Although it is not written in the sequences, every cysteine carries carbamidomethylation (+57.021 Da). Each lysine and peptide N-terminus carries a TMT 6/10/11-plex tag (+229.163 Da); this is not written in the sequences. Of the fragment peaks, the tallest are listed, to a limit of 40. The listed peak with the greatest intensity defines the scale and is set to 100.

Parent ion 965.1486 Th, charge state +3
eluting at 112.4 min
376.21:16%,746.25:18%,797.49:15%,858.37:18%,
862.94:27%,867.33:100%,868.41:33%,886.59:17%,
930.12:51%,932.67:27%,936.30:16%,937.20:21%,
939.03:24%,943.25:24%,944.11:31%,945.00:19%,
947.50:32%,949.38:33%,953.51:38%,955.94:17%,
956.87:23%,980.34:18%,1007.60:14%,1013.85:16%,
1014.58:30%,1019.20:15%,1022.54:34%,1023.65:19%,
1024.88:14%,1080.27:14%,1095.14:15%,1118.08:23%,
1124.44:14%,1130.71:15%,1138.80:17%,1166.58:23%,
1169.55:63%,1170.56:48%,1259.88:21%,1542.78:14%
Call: YGNTPFLFPLYGQGELPQCFCR (prob. 90%)
Mods: only the fixed ones
Monoisotopic mass: 2892.3930 Da
Error: +10.7 ppm
Explained intensity: 40%
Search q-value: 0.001
Protein: Rab proteins geranylgeranyltransferase component A 1 (CHM, P24386)
Organism: Homo sapiens
Neutral mass: 2892.424 Da
Residues whose order the peaks leave open: Y1-L7, P9-Y11, G12-Q13, G14-E15, P17-R22
Peak assignments:
867.33 y(6)+
1169.55 b(8)+
1170.56 b(8)+ isotope
1022.54 b(7)+
868.41 y(6)+ isotope
862.94 y(14)++
1166.58 y(9)+
1023.65 b(7)+ isotope
980.34 y(7)+
936.30 y(15)++
1013.85 b(16)++
1542.78 b(11)+

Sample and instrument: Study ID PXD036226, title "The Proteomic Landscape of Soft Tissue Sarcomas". Sample origin: Homo sapiens. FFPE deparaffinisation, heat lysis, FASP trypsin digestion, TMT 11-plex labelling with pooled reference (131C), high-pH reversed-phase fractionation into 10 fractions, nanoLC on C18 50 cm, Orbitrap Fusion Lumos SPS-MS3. Conditions of this sample: material: formalin-fixed paraffin-embedded tumour tissue; clinical group: soft tissue sarcoma; mixed: 10 sarcoma patient samples plus pooled reference; fraction: high-pH fraction 04. The digesting enzyme was trypsin. Tandem mass spectra were obtained on Orbitrap Fusion Lumos by means of CID fragmentation. The fragment scans are low resolution (about ±0.5 m/z).